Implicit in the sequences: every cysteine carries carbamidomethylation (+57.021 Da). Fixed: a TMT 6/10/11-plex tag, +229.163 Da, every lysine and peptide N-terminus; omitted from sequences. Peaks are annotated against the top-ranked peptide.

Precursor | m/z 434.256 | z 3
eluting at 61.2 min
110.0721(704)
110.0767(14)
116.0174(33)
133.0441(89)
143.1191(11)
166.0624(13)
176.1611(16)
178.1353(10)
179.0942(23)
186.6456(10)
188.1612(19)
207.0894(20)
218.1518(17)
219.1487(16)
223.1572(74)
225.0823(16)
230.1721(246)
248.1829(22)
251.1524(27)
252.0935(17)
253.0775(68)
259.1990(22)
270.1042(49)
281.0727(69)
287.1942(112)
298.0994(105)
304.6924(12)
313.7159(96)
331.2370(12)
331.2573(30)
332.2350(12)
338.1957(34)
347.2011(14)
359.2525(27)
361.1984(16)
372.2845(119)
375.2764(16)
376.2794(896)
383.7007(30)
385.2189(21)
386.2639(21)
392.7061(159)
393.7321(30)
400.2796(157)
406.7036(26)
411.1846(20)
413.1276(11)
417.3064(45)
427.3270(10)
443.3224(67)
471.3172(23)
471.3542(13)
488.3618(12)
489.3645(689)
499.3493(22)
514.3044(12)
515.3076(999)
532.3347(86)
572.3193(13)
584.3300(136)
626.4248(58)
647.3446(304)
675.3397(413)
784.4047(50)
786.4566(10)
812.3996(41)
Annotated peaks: 515.31 [b3], 376.28 [y1], 110.07 [imm H], 489.36 [y2], 675.34 [b4], 647.34 [a4], 230.17 [cleaved tag], 400.28 [b2], 372.28 [a2], 287.19 [b1], 298.10 [internal-CH], 313.72 [y3^2+], 133.04 [imm C(cam)], 223.16 [internal-HI-CO], 626.42 [y3], 784.40 [a5], 270.10 [internal-CH-CO], 812.40 [b5], 393.73 [y4^2+], 251.15 [internal-HI], 359.25 [y1-NH3], 406.70 [b5^2+], 259.20 [a1], 385.22 [y4-NH3^2+], 411.18 [internal-CHI], 471.35 [y2-H2O], 413.13 [internal-DCH], 786.46 [y4]
Plausible peptides:
* GIDCHIK - 99%
Modifications: only the fixed ones; Formula: C51[13C]8H99N13[15N]2O15S; Theoretical neutral mass: 1299.7375 Da; Share of listed intensity explained: 82%; Bond coverage: 6 of 6; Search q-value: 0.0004; Taxon: Desulfitobacterium hafniense; Neutral mass: 1299.746 Da; Order taken from the database: none

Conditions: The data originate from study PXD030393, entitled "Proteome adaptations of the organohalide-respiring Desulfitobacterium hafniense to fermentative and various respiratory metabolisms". Species: Desulfitobacterium hafniense DCB-2. Sample conditions: strain: DCB-2; material: cells; extract: OFF-Gel peptide fraction; fraction: 09. The proteins underwent trypsin digestion. Instrument and fragmentation method: Orbitrap Fusion Lumos, HCD.